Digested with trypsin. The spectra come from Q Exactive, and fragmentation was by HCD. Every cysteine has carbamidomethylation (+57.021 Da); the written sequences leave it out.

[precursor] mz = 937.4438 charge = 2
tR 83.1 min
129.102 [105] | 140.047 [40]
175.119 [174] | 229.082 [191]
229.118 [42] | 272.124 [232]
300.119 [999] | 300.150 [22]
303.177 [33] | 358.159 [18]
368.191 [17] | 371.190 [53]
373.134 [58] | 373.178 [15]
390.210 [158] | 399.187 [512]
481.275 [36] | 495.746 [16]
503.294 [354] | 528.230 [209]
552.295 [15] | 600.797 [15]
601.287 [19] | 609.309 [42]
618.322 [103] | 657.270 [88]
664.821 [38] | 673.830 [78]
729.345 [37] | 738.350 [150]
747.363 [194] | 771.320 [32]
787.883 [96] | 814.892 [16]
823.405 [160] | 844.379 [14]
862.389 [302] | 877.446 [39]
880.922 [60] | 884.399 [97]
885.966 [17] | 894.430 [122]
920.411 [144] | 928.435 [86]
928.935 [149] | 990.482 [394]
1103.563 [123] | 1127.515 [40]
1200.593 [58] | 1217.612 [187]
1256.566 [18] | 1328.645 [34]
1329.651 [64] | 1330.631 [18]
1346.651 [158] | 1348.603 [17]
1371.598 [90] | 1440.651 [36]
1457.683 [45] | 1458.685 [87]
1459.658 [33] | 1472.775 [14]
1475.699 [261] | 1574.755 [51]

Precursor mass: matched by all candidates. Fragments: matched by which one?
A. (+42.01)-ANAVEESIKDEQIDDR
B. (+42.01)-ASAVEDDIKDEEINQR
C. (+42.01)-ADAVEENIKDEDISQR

C: (+42.01)-ADAVEENIKDEDISQR. Count of matched b and y ions: 2 for A, 7 for B and 30 for C.

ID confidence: 99%
Annotated peaks: 175.119 -> y1, 229.082 -> b2, 229.118 -> internal VE, 272.124 -> a3, 300.119 -> b3, 303.177 -> y2, 358.159 -> internal VEE, 371.190 -> a4, 373.134 -> internal EEN, 373.178 -> y3-NH3, 390.210 -> y3, 399.187 -> b4, 495.746 -> y8 2+, 503.294 -> y4, 528.230 -> b5, 600.797 -> y10-NH3 2+, 601.287 -> y5-NH3, 609.309 -> y10 2+, 618.322 -> y5, 657.270 -> b6, 664.821 -> y11-H2O 2+, 673.830 -> y11 2+, 729.345 -> y6-H2O, 738.350 -> y12 2+, 747.363 -> y6, 771.320 -> b7, 787.883 -> y13 2+, 814.892 -> y14-NH3 2+, 823.405 -> y14 2+, 844.379 -> y7-H2O, 862.389 -> y7, 880.922 -> y15 2+, 884.399 -> b8, 928.435 -> precursor-H2O 2+, 928.935 -> precursor-NH3 2+, 990.482 -> y8, 1103.563 -> y9, 1127.515 -> b10, 1200.593 -> y10-NH3, 1217.612 -> y10, 1256.566 -> b11, 1328.645 -> y11-H2O, 1346.651 -> y11, 1371.598 -> b12, 1457.683 -> y12-H2O, 1458.685 -> y12-NH3, 1475.699 -> y12, 1574.755 -> y13